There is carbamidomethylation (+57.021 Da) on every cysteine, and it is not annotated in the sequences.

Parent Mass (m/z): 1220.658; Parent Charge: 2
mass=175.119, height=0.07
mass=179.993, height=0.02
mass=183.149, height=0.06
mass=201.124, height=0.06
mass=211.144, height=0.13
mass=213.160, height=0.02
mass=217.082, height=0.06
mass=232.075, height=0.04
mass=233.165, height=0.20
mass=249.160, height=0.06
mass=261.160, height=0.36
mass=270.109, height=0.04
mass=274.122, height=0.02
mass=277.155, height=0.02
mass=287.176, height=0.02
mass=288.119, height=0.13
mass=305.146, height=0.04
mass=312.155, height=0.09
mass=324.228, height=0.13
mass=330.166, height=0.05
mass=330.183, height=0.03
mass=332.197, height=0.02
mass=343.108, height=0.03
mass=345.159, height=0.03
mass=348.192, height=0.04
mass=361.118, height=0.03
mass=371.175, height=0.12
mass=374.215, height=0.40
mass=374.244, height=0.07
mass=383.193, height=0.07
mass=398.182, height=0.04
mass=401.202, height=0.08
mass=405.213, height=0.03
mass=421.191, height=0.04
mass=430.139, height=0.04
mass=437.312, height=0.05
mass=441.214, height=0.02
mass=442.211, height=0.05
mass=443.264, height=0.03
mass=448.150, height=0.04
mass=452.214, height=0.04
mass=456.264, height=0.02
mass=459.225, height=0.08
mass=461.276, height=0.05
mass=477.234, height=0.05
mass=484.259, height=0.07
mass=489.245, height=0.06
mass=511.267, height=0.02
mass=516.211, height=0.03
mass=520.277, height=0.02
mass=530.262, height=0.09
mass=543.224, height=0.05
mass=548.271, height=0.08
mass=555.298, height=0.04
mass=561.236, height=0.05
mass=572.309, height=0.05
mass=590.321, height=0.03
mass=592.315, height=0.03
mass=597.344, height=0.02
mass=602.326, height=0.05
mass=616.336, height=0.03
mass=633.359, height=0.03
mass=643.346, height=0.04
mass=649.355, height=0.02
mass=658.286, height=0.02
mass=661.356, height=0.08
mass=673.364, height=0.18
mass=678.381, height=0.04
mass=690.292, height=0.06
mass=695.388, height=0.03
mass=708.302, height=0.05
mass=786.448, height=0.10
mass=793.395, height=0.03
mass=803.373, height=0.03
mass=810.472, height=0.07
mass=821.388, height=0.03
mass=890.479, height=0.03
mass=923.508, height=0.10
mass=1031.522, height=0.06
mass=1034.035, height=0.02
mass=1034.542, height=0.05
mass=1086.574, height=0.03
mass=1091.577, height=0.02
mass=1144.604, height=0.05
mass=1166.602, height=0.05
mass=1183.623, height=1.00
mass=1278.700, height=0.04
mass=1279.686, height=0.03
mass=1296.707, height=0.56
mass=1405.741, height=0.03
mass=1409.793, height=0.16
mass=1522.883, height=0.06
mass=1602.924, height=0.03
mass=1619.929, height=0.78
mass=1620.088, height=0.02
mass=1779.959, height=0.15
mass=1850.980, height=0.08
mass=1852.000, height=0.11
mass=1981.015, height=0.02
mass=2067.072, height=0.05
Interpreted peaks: 175.119 -> y1; 183.149 -> int(PL-CO); 201.124 -> int(IS); 211.144 -> int(PL); 217.082 -> int(SE); 232.075 -> int(AC); 233.165 -> a2; 261.160 -> b2; 270.109 -> int(SEA-H2O); 288.119 -> int(SEA); 312.155 -> int(ISE-H2O); 324.228 -> int(PLI); 330.166 -> int(ISE); 330.183 -> int(FIS-H2O); 343.108 -> int(EAC-H2O); 348.192 -> int(FIS); 361.118 -> int(EAC); 371.175 -> int(CPL); 374.215 -> y3; 374.244 -> b3; 398.182 -> int(PYH); 401.202 -> int(ISEA); 437.312 -> int(PLIL); 442.211 -> int(ACPL); 443.264 -> b4-H2O; 448.150 -> int(SEAC); 461.276 -> b4; 477.234 -> int(FISE); 484.259 -> int(CPLI); 489.245 -> y4; 511.267 -> int(LPYH); 572.309 -> b5-H2O; 590.321 -> b5; 592.315 -> y10++; 602.326 -> y5; 633.359 -> a6; 643.346 -> b6-H2O; 661.356 -> b6; 673.364 -> y6; 695.388 -> int(PYHIAL); 786.448 -> y7; 793.395 -> a7; 803.373 -> b7-H2O; 810.472 -> y14++; 821.388 -> b7; 890.479 -> y15++; 923.508 -> y8; 1031.522 -> b9; 1086.574 -> y9; 1144.604 -> b10; 1166.602 -> y10-NH3; 1183.623 -> y10; 1278.700 -> y11-H2O; 1279.686 -> y11-NH3; 1296.707 -> y11; 1409.793 -> y12; 1522.883 -> y13; 1619.929 -> y14; 1779.959 -> y15; 1850.980 -> y16
Best hit: LFISEACPLILPYHIALDQAR
Certainty: very high, 99%
Modifications: only the fixed ones
Calculated monoisotopic mass: 2439.2984 Da
Matched intensity: 82%
Backbone bonds with an ion: 18 of 20
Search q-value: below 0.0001
Source protein: Adenylosuccinate synthetase (purA, B6EMQ2)
Location: 98-118
Protein's organism: Aliivibrio salmonicida
Measured neutral mass: 2439.301 Da

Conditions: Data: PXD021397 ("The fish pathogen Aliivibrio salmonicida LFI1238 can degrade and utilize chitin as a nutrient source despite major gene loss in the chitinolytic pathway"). The material is from Aliivibrio salmonicida LFI1238. Sample details: strain: LFI1238; medium: minimal medium with 1% beta-chitin as sole carbon source; time: mid-exponential phase. Proteins were digested with trypsin. MS2 spectra: HCD, acquired on Q Exactive.